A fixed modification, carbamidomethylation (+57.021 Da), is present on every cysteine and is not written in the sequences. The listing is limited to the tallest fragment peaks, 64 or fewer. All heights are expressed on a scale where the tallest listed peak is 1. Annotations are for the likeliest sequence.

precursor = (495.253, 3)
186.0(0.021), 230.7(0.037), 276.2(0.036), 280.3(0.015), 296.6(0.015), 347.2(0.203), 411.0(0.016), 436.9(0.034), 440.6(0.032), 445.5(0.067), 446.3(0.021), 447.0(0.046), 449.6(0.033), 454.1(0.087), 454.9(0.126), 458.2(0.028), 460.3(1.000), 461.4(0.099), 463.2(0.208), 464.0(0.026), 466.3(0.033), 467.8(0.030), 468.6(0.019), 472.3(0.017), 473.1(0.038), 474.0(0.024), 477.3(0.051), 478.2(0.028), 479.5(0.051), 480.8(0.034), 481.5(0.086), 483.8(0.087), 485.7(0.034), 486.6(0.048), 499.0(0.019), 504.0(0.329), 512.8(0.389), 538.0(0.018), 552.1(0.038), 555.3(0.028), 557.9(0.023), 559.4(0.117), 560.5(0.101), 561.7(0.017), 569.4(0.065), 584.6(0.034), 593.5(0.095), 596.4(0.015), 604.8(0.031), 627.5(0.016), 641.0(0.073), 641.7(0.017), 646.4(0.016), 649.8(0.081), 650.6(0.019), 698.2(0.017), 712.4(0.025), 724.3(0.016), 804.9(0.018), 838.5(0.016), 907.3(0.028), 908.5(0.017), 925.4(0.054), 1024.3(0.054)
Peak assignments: 460.3 = y(4), 512.8 = b(10)^2, 504.0 = b(10)-H2O^2, 463.2 = b(9)^2, 347.2 = y(3), 559.4 = y(5), 461.4 = y(4) iso1, 593.5 = y(11)^2, 454.1 = b(9)-H2O^2, 649.8 = y(12)^2, 569.4 = b(11)^2, 925.4 = b(9), 230.7 = y(4)^2, 276.2 = y(2), 604.8 = b(12)^2, 557.9 = y(10)^2, 186.0 = b(2)
Sequence: ANIAHGCNSVIATR, probability 70%; else ANIAHGCNSVLATR, probability 25%
These differ only by I and L, which have the same mass.

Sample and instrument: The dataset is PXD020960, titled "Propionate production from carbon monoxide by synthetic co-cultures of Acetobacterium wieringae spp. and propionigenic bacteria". Species listed for the study: Acetobacterium wieringae and Anaerotignum neopropionicum DSM 3847. Protease used: trypsin. Instrument = LTQ Orbitrap; fragmentation = CID. Fragment masses are of low resolution, good to about 0.5 m/z.